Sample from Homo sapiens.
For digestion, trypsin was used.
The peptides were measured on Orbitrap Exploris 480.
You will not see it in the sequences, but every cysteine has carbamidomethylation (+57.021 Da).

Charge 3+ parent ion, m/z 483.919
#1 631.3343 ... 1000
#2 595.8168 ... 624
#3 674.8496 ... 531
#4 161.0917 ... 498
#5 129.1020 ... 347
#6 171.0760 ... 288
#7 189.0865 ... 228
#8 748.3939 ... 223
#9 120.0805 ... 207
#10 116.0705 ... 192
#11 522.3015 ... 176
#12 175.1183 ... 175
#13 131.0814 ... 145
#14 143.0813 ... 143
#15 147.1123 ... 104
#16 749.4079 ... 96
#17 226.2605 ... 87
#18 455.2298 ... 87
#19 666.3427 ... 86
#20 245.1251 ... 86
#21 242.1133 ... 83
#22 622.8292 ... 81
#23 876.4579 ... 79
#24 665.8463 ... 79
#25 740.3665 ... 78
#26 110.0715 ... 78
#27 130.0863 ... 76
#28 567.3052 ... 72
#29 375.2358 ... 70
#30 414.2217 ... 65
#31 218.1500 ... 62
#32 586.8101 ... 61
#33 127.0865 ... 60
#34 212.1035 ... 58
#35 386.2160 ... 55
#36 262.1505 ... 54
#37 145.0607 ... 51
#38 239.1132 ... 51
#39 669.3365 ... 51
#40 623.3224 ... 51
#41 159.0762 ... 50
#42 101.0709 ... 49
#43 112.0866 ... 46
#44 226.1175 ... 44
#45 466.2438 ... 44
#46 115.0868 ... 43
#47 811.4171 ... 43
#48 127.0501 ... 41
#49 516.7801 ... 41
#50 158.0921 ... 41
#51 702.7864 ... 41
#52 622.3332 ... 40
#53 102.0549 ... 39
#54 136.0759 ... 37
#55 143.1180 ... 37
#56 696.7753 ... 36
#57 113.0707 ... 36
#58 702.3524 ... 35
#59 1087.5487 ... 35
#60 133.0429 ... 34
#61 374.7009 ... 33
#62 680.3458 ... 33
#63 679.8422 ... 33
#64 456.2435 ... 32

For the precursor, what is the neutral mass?
The neutral mass is 1448.735 Da, from (m/z − 1.00728) × 3.

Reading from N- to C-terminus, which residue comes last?
R, that is, arginine.

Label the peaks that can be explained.
175.1183 [y1 +R]; 262.1505 [y2 +S]; 375.2358 [y3 +I]; 522.3015 [y4 +F]; 748.3939 [y6 +PQ(deam)]; 374.7009 [y6(2+)]; 876.4579 [y7 +Q]; 516.7801 [y8(2+) +R]; 567.3052 [y9(2+) +T]; 595.8168 [y10(2+) +G]; 631.3343 [y11(2+) +A]; 674.8496 [y12(2+) +S]; 189.0865 [b2 +TS]; 702.3524 [b7]; 158.0921 [y1-NH3]; 245.1251 [y2-NH3]; 586.8101 [y10-H2O(2+)]; 622.3332 [y11-H2O(2+)]; 665.8463 [y12-H2O(2+)]; 666.3427 [y12-NH3(2+)]; 171.0760 [b2-H2O]; 242.1133 [b3-H2O]; 161.0917 [a2]; 131.0814 [int SA-CO]; 159.0762 [int SA]; 226.1175 [int QP]; 386.2160 [int TRQ]; 101.0709 [imm. Q]; 112.0866 [imm. R-NH3]; 120.0805 [imm. F]

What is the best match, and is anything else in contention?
{"TSAGTRQPQ(deam)FISR": "98%"}